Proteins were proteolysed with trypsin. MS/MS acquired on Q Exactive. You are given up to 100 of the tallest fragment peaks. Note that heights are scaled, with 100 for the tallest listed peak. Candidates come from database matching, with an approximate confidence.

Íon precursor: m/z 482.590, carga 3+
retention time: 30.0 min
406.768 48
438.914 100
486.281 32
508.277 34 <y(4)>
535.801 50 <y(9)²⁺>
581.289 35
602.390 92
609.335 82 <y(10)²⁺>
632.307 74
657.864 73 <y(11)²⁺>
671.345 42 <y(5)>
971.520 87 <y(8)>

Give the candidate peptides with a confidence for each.
* MPFVATKYYKPT (confidence 0.99)

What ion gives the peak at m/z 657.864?
At m/z 657.864: y(11)²⁺, corresponding to the last 11 residues (PFVATKYYKPT), charge 2+.

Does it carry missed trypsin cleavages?
1 skipped, after K7.